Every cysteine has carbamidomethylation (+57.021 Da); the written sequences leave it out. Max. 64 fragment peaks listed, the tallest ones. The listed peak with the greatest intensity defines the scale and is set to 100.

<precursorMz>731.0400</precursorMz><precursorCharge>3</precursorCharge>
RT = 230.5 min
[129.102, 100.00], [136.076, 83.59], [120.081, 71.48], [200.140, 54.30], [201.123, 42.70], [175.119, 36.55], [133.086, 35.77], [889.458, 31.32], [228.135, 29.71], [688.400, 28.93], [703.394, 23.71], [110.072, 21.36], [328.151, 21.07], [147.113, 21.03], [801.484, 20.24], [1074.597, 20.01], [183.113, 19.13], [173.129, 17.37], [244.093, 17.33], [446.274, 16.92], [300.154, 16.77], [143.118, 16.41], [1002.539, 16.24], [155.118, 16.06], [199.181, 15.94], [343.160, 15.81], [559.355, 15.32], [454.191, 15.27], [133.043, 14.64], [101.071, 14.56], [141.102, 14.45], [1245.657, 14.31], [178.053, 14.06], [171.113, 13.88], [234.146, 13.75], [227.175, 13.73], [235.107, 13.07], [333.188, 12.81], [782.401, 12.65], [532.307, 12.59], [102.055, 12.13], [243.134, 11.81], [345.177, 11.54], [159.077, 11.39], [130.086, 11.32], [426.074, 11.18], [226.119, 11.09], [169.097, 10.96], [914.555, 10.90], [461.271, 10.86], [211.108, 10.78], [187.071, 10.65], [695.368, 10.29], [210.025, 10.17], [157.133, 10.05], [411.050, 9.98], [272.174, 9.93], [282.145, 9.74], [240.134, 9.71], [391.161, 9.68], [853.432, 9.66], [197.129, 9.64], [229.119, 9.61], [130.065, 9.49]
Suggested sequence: (+43.01)-RAMKGAGTDEGCLIEILASR, 90%
Modified residues: carbamylation on the N-terminus
Formula: C89H155N29O31S2
Precursor mass error: +4.4 ppm
Share of listed intensity explained: 14%
Source protein: Annexin A4 (ANXA4, P09525)
Species: Homo sapiens
Measured neutral mass: 2190.098 Da
Order taken from the database: R1-G11, C12-L13, A18-S19
Annotated peaks: y1+ at 175.119, y6+ at 688.400, y7+ at 801.484, y9+ at 1074.597, y4+ at 446.274, y5+ at 559.355, imm C(cam) at 133.043, y3+ at 333.188, imm E at 102.055

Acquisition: Taxon: Homo sapiens. Peptides were produced with trypsin as the protease. Peptide fragmentation: HCD.